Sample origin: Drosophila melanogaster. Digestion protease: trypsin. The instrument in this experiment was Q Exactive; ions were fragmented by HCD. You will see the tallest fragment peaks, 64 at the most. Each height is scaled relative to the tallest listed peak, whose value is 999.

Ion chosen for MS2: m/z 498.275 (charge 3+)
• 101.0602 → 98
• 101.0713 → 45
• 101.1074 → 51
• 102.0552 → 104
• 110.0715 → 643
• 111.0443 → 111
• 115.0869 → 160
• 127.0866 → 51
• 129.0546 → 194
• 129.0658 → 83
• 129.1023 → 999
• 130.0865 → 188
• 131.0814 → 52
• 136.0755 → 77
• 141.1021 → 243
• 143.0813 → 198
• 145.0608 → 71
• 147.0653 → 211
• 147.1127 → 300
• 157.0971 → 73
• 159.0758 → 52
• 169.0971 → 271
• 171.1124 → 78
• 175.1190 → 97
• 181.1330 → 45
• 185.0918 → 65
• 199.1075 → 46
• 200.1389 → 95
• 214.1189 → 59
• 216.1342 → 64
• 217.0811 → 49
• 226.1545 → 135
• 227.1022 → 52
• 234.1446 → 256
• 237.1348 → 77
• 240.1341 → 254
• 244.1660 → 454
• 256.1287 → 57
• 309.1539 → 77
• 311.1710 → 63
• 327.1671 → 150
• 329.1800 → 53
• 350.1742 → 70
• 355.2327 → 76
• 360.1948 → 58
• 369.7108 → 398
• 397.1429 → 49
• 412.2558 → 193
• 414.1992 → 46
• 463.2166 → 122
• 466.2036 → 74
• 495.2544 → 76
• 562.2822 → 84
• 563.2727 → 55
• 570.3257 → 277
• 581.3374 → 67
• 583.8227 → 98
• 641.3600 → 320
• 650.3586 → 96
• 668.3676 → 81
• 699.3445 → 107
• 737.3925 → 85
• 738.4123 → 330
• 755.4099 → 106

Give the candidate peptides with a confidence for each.
AAAKPAASSPAASPAPK, 99%

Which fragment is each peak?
{"147.1127": "y1", "244.1660": "y2", "412.2558": "y4", "570.3257": "y6", "641.3600": "y7", "738.4123": "y8", "369.7108": "y8++", "143.0813": "b2", "214.1189": "b3", "581.3374": "b7", "668.3676": "b8", "755.4099": "b9", "129.1023": "y1-H2O", "130.0865": "y1-NH3", "226.1545": "y2-H2O", "650.3586": "b8-H2O", "737.3925": "b9-H2O", "115.0869": "a2", "240.1341": "internal PAA", "256.1287": "internal SPA", "327.1671": "internal PAAS", "414.1992": "internal PAASS", "495.2544": "internal PAASPA", "101.1074": "immonium K"}

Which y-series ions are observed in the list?
y1, y2, y4, y6, y7 and y8.

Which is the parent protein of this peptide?
D.melanogaster coding region cloned by GAL4 enhancer trap line (Chchd3, Q24269), residues 63 to 79.

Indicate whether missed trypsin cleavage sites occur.
Zero missed sites.